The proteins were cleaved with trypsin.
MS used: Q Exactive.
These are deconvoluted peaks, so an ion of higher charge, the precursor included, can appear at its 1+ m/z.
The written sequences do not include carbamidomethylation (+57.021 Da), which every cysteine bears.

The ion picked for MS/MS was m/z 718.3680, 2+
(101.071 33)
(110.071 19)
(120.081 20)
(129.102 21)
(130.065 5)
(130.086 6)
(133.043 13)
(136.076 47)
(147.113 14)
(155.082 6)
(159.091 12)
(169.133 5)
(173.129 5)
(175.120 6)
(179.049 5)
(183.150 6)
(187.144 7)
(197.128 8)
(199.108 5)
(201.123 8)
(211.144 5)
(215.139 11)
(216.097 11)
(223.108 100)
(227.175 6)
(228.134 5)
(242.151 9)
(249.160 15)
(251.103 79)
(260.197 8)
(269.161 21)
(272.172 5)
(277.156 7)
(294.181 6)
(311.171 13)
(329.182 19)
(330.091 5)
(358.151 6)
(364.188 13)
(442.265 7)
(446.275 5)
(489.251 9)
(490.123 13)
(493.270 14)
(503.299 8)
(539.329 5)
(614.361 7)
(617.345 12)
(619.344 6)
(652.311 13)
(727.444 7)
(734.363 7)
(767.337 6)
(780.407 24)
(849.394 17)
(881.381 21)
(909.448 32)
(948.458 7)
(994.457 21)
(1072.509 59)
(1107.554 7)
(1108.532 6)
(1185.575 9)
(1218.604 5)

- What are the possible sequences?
  ISQLLNDYGYHL
Confidence: 90%

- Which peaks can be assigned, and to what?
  {"y2": 269.161, "y4": 489.251, "y5": 652.311, "y6": 767.337, "y7": 881.381, "y8": 994.457, "y9": 1107.554, "b2": 201.123, "b3": 329.182, "b4": 442.265, "b3-H2O": 311.171, "a2": 173.129, "int. GYH": 358.151, "imm. Q": 101.071, "imm. H": 110.071, "imm. Y": 136.076}

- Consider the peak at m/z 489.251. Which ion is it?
  m/z 489.251 is assigned as y4, that is, the last 4 residues (GYHL), charge 1+.